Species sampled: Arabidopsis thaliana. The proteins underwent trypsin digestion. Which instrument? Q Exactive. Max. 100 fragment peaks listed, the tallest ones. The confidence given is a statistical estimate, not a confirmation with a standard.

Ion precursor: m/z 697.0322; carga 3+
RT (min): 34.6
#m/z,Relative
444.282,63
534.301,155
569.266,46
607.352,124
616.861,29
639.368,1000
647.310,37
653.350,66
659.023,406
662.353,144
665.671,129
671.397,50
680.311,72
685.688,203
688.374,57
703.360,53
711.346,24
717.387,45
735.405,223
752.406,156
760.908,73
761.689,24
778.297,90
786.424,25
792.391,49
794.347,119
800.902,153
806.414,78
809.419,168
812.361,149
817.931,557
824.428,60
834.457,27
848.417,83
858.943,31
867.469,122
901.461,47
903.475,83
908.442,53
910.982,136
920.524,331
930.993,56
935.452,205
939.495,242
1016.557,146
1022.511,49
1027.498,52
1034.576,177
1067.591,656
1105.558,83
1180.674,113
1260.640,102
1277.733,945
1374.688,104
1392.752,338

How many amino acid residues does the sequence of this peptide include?
Number of residues: 18.

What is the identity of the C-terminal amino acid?
Lysine [K].

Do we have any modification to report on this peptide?
Yes, the peptide is modified: carbamidomethylation on K12.

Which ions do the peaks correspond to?
- 444.28: y4
- 607.35: y5
- 735.41: y6
- 920.52: y7
- 1067.59: y8
- 534.30: y8++
- 1180.67: y9
- 1277.73: y10
- 639.37: y10++
- 1392.75: y11
- 760.91: y12++
- 817.93: y13++
- 867.47: y14++
- 910.98: y15++
- 939.50: y16++
- 569.27: b6
- 812.36: b8
- 717.39: y6-H2O
- 688.37: y11-NH3++
- 752.41: y12-NH3++
- 809.42: y13-NH3++
- 858.94: y14-NH3++
- 930.99: y16-NH3++
- 680.31: b7-NH3
- 794.35: b8-H2O
- 834.46: int. PIFK(cam)QY

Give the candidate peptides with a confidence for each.
  NPGSVNQDPIFK(cam)QYSLPK (prob. 0.90)

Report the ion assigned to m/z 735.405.
The identity of the m/z 735.405 peak is y6: the last 6 residues (QYSLPK), charge 1+.

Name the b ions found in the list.
b6 and b8.

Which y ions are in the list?
y4, y5, y6, y7, y8, y9, y10, y11, y12, y13, y14, y15 and y16.